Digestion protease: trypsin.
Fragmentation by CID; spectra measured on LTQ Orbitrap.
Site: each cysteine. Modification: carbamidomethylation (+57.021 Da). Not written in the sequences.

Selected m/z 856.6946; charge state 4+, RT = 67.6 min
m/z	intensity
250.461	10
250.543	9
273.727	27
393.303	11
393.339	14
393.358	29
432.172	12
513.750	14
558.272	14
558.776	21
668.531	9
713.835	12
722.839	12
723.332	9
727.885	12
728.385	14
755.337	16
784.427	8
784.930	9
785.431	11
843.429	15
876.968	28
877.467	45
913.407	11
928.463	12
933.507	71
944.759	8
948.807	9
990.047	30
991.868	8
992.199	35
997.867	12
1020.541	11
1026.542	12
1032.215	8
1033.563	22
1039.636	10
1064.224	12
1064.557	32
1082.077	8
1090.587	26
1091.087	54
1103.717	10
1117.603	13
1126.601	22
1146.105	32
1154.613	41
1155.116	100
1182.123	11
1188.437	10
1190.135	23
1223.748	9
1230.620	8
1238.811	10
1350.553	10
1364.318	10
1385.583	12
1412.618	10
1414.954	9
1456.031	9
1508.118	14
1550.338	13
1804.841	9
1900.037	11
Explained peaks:
432.172: b4
727.885: y12^2
728.385: y12^2 13C
755.337: b7-H2O
784.427: y13^2
784.930: y13^2 13C
785.431: y13^2 13C2
876.968: y15^2
877.467: y15^2 13C
913.407: b9-H2O
933.507: y16^2
990.047: y17^2
997.867: y28^3
1033.563: y18^2
1082.077: y19-NH3^2
1090.587: y19^2
1091.087: y19^2 13C
1117.603: y20-NH3^2
1146.105: y21-NH3^2
1154.613: y21^2
1155.116: y21^2 13C
1190.135: y22^2
Top hit: TNDTPMIGTLAGANSLLNALPEEVIQHTFNLK at M+1
Match confidence: 0.85
Close rivals: TNDTPMIGTLAGAN(deam)SLLNALPEEVIQHTFNLK 0.05
Deamidation and a 13C precursor both add about 1 Da.
Chemical formula: C150H244N40O49S
Calculated monoisotopic mass: 3421.7552 Da
Share of listed intensity explained: 52%
Precursor neutral mass: 3422.749 Da (M+1 peak)
Residues whose order the peaks leave open: T1-T4, P5-L10, G12-A13, N18-A19, P21-K32